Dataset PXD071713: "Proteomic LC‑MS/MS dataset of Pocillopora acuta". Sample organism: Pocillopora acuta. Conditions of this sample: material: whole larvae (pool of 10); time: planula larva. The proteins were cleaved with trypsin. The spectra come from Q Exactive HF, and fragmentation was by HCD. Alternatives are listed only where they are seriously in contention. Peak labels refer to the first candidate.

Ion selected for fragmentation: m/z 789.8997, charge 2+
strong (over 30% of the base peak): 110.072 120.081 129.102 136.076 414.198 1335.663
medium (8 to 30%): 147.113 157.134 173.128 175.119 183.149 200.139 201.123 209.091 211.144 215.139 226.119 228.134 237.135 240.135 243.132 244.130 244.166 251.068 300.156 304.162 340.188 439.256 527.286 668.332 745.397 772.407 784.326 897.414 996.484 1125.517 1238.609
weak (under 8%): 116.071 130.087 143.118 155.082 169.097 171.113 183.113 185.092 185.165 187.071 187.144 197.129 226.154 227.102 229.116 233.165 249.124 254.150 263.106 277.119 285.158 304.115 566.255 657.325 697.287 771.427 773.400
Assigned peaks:
- 175.12: y1 +R
- 304.16: y2 +E
- 566.26: y4 +FD
- 697.29: y5 +M
- 784.33: y6 +S
- 897.41: y7 +L
- 996.48: y8 +V
- 1125.52: y9 +E
- 1238.61: y10 +L
- 1335.66: y11 +P
- 668.33: y11^2+
- 244.13: b2 +DK
- 226.12: b2-18
- 227.10: b2-17
- 340.19: internal PLE
- 439.26: internal PLEV
- 120.08: Imm-F
Proposed peptides:
#1 DKPLEVLSMFDER	good
Modified residues: none
Calculated mass: 1577.7759 Da
Explained intensity: 35%
Bonds covered: 10 of 12
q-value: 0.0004
Protein match: Uncharacterized protein (PMEA_00004039, A0AAU9WDZ7)
Stretches of unproven order: D1-K2, F10-D11